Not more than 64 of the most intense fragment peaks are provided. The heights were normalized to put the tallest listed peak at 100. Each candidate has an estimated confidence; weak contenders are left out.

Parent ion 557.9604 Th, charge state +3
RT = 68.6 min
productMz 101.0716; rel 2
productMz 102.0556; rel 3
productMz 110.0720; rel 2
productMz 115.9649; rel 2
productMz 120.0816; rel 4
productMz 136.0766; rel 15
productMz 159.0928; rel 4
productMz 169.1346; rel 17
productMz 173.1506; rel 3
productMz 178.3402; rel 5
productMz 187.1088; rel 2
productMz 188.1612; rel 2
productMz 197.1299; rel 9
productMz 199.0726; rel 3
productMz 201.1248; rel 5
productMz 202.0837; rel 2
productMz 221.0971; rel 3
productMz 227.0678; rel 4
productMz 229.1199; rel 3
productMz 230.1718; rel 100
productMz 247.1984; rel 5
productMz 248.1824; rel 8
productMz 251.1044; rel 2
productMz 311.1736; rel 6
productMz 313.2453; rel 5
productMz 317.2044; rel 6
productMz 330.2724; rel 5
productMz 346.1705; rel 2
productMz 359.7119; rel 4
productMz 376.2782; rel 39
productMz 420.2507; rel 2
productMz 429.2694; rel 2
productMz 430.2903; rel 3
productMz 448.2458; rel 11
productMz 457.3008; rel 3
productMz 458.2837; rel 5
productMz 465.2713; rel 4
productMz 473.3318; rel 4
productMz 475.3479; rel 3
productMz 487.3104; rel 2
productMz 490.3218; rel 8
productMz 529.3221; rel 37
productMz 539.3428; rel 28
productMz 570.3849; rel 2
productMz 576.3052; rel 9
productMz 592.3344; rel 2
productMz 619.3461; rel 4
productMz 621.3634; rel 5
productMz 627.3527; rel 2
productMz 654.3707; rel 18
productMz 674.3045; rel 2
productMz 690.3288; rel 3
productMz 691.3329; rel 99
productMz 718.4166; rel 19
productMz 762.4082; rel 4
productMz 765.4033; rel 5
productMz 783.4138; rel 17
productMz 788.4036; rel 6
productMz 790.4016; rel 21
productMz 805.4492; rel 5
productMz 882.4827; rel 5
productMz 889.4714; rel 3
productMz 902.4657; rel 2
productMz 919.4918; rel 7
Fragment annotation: tag ion = 230.1718; b4 = 691.3329; y1 = 376.2782; y2 = 539.3428; b5 = 790.4016; y3 = 654.3707; y4 = 783.4138; immonium Y = 136.0766; b2 = 448.2458; b3 = 576.3052; b1 = 317.2044; y4-H2O = 765.4033; y5 = 882.4827; internal-VE-CO = 201.1248; a5 = 762.4082; immonium E = 102.0556; b6 = 889.4714; internal-VE = 229.1199; immonium Q = 101.0716; a2 = 420.2507; b4-NH3 = 674.3045
Suggested sequence: (+229.16)-SMQDVVEDYK(+229.16)
Confidence: 0.99
Modifications: a TMT 6/10/11-plex tag on the N-terminus and a TMT 6/10/11-plex tag on K10
Molecular formula: C67[13C]8H120N14[15N]2O24S
Calculated mass: 1670.8591 Da
Precursor error: +0.2 ppm
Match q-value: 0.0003
From protein: Keratin, type II cytoskeletal 1b (KRT77, Q7Z794)

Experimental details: Species listed for the study: Homo sapiens and Rattus norvegicus. Proteolysis was carried out with trypsin. MS2 spectra: HCD, acquired on Orbitrap Fusion Lumos.